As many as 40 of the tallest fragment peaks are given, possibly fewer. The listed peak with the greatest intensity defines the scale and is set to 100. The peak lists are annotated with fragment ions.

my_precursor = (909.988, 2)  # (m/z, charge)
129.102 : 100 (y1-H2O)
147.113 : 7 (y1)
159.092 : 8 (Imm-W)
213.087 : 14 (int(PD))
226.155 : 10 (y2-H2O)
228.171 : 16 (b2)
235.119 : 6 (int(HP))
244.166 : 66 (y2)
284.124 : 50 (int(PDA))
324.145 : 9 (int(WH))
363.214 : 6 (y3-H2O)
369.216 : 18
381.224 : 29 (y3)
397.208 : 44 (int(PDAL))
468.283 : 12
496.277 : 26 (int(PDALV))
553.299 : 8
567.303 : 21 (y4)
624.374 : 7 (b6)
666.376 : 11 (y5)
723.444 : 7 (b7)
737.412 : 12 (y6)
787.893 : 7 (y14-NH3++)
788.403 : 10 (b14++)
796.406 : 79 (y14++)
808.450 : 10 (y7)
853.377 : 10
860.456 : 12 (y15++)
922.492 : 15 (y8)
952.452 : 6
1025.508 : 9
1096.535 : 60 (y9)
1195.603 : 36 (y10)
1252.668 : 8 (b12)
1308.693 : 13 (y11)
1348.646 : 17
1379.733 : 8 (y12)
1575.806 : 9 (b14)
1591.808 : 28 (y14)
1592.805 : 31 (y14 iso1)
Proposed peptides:
- VKPDALVC(pam)NAAVWHPK - 0.75

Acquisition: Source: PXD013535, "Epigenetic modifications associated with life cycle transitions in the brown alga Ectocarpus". Species: Ectocarpus siliculosus. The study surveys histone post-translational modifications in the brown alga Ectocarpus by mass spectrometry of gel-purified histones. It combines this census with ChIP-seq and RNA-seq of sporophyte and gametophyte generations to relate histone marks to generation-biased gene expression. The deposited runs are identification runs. The protease used was trypsin. Instrument: Q Exactive HF-X, HCD.